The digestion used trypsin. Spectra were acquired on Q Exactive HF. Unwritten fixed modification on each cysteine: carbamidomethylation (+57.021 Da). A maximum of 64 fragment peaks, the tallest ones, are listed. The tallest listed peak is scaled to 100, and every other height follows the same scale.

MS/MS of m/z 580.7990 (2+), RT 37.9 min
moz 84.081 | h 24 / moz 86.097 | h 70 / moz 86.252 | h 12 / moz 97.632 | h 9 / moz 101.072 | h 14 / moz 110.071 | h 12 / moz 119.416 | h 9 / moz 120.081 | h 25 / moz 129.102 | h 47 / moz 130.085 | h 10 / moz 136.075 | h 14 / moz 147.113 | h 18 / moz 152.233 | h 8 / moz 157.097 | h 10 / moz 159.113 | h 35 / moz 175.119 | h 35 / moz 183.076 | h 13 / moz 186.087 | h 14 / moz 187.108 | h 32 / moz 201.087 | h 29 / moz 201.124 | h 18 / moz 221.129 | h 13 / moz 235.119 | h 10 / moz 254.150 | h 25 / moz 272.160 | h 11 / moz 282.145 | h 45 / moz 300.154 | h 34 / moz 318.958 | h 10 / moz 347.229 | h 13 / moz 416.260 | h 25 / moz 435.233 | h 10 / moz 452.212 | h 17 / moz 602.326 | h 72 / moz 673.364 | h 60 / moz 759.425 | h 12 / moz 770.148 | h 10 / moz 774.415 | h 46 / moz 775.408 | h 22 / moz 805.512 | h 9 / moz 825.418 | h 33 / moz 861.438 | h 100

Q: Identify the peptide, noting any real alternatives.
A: [+42.0106]-ASVSTAGEAVAR
Probability correct: 99%
Lower-ranked matches: none

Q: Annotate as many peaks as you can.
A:
159.11  int(SV-CO)
175.12  y1
183.08  b2-H2O
187.11  int(SV)
201.09  b2
272.16  a3
282.15  b3-H2O
300.15  b3
416.26  y4
602.33  y6
673.36  y7
774.42  y8
861.44  y9

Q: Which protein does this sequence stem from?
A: Sulfite reductase [NADPH] subunit beta (ASPBRDRAFT_78793, A0A1L9U588), residues 2 to 13.

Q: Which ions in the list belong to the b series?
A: b2 and b3.